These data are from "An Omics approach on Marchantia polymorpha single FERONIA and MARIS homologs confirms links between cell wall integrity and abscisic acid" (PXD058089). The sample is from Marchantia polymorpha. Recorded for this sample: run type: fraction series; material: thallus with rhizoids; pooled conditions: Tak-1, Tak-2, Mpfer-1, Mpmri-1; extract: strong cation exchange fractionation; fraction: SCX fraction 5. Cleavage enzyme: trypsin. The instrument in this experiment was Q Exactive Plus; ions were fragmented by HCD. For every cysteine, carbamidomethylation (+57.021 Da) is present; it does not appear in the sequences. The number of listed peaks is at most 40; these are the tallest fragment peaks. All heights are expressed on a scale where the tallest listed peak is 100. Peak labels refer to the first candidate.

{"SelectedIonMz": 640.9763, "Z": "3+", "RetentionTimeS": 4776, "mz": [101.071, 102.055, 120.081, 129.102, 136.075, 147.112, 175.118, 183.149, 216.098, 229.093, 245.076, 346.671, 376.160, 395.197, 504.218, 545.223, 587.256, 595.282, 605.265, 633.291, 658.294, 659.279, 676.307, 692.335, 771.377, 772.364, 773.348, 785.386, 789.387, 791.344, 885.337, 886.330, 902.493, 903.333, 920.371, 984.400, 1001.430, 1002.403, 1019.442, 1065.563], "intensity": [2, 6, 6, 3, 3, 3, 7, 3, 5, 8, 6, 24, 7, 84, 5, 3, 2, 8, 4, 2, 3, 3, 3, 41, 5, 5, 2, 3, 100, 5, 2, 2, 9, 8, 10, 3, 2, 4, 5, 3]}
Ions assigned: y1 +R = 175.118, y5 = 595.282, y6 +P = 692.335, y6++ = 346.671, y7 +P = 789.387, y7++ = 395.197, b2 +NN = 229.093, b3 +F = 376.160, b4 +Q = 504.218, b5 +T = 605.265, b6 +A = 676.307, b8 +DE = 920.371, b9 +V = 1019.442, y7-H2O = 771.377, y7-NH3 = 772.364, b5-H2O = 587.256, b6-H2O = 658.294, b6-NH3 = 659.279, b9-H2O = 1001.430, int(DE) = 245.076, Q immonium = 101.071, E immonium = 102.055, F immonium = 120.081
Top hit: NNFQTADEVLPPGFSER
Estimated confidence: secure
Molecular formula: C84H125N23O29
Theoretical neutral mass: 1919.9014 Da
Precursor neutral mass: 1919.907 Da
Residues whose order the peaks leave open: D7-E8, G13-E16